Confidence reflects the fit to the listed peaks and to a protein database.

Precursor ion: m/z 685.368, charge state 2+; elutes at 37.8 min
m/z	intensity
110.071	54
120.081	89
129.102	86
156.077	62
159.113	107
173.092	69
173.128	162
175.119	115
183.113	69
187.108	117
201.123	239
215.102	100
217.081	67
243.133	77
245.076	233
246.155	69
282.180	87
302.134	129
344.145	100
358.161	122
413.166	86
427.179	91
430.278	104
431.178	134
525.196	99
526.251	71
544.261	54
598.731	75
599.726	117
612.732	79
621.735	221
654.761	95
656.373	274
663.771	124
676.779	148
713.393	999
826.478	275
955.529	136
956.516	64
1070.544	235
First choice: ISVDEIGPQ[Deamidated]ALAR - secure
Modifications: deamidation on Q9
Matched intensity: 72%
Precursor neutral mass: 1368.721 Da
Residues whose order the peaks leave open: I1-S2, P8-Q9, A10-L11
Peak annotations: 713.393 -> y7, 826.478 -> y8, 656.373 -> y6, 201.123 -> b2, 1070.544 -> y10, 245.076 -> DE internal, 173.128 -> a2, 955.529 -> y9, 431.178 -> SVDE internal, 302.134 -> SVD internal, 358.161 -> DEI internal, 187.108 -> SV internal, 175.119 -> y1, 159.113 -> SV-CO internal, 430.278 -> y4, 215.102 -> VD internal, 344.145 -> VDE internal, 282.180 -> b3-H2O, 243.133 -> EI internal, 526.251 -> b5-H2O, 246.155 -> y2, 183.113 -> b2-H2O, 217.081 -> DE-CO internal, 544.261 -> b5

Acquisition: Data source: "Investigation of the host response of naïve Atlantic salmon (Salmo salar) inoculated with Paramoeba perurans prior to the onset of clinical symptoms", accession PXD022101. The sample was prepared from Salmo salar. Conditions of this sample: material: blood serum. Peptides were generated by digestion with trypsin. Recorded with HCD fragmentation (instrument: Q Exactive).